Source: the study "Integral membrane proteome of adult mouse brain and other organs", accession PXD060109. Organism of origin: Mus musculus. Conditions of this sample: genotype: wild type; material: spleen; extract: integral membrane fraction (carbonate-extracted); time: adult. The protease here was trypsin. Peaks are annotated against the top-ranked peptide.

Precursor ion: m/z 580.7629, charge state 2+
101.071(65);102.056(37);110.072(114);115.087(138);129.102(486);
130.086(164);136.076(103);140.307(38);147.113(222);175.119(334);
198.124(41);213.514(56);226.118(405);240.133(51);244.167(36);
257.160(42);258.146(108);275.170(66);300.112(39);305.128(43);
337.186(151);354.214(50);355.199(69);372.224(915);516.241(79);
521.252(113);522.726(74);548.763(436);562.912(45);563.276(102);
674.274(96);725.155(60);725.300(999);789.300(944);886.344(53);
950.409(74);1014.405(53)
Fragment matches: 147.113: y1 | 275.170: y2 | 372.224: y3 | 300.112: b2 | 674.274: b5 | 789.300: b6 | 886.344: b7 | 1014.405: b8 | 129.102: y1-H2O | 130.086: y1-NH3 | 257.160: y2-H2O | 258.146: y2-NH3 | 354.214: y3-H2O | 355.199: y3-NH3 | 725.300: b6-CH4SO | 950.409: b8-CH4SO | 548.763: p-CH4SO^2+ | 101.071: Q immonium
Assignment: C[Pyro-carbamidomethyl]RM[Oxidation]QVDPQK - moderate, 70%; alternatively something unlisted - very low, 30%
Observed mass: 1159.511 Da